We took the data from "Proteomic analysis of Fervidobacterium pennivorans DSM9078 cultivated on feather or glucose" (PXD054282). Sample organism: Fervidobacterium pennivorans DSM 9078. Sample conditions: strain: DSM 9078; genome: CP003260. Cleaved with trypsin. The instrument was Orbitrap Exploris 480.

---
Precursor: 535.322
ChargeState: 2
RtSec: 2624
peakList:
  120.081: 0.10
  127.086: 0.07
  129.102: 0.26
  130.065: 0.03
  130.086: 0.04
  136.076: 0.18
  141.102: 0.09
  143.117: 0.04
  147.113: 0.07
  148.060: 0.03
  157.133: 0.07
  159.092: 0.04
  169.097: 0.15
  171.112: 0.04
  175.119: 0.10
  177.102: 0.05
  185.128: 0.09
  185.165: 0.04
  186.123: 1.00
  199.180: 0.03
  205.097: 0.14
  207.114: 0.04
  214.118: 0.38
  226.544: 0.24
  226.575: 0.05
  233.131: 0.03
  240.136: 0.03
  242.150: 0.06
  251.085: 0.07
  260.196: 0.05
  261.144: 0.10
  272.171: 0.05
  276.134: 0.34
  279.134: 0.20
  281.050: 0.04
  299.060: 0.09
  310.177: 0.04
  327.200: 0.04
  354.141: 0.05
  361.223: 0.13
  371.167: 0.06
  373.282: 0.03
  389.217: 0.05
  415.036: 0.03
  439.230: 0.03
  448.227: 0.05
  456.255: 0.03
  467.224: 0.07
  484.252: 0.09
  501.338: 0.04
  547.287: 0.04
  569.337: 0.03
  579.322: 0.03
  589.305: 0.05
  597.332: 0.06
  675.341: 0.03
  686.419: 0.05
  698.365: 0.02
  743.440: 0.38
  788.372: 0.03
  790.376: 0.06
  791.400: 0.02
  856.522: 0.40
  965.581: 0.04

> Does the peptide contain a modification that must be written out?
Negative.

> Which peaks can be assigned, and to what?
186.123 [a2] | 856.522 [y9] | 743.440 [y8] | 214.118 [b2] | 129.102 [y1-18] | 147.113 [y1] | 242.150 [internal GAI] | 260.196 [y2] | 686.419 [y7] | 130.086 [y1-17] | 501.338 [y5] | 327.200 [b3] | 310.177 [b3-17] | 373.282 [y3]

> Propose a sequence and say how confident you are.
NVIGGQGAIIK
Probability correct: 0.99
Close rivals: nothing close